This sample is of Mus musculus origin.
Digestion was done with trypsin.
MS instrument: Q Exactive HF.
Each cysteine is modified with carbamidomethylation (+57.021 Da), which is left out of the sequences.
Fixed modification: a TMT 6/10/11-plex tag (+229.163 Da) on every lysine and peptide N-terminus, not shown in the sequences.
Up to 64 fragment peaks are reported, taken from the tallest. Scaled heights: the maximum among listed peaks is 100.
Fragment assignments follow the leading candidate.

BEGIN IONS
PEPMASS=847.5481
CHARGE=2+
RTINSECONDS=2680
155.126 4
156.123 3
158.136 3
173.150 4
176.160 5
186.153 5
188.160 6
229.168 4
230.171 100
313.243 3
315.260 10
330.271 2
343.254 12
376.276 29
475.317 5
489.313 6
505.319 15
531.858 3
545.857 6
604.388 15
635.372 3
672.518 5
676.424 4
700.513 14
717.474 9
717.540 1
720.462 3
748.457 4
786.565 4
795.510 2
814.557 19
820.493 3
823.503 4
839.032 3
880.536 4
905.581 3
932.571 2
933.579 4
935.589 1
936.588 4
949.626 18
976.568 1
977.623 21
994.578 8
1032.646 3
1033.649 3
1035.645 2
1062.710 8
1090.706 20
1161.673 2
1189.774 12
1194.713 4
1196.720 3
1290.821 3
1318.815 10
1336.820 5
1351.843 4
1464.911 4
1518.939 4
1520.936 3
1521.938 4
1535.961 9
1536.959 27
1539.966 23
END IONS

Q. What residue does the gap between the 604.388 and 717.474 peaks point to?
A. Taking the difference yields 113.086, in agreement with leucine or isoleucine (L/I), residue mass 113.084.

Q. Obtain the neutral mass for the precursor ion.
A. 1693.082 Da, the result of (m/z minus 1.00728) times 2.

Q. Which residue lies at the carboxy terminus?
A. Lysine (K)

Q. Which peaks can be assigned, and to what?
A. 230.171 [whole tag]; 315.260 [a_1]; 343.254 [b_1]; 376.276 [y_1]; 489.313 [b_4^2+]; 505.319 [y_2]; 545.857 [b_5^2+]; 604.388 [y_3]; 635.372 [int. KNY]; 672.518 [a_2]; 676.424 [y_7^2+]; 700.513 [b_2]; 717.474 [y_4]; 748.457 [int. KNYI]; 786.565 [a_3]; 814.557 [b_3]; 839.032 [parent-17^2+]; 880.536 [y_5]; 949.626 [a_4]; 976.568 [y_6-18]; 977.623 [b_4]; 994.578 [y_6]; 1062.710 [a_5]; 1090.706 [b_5]; 1189.774 [b_6]; 1290.821 [a_7]; 1318.815 [b_7]; 1351.843 [y_7]

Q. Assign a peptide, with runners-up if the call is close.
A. IKNYIVEK
Confidence: 0.99

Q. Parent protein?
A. Titin (Ttn, A2ASS6), residues 23772 to 23779 (shared; other genes: 1).

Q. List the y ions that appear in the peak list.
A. y1, y2, y3, y4, y5, y6 and y7.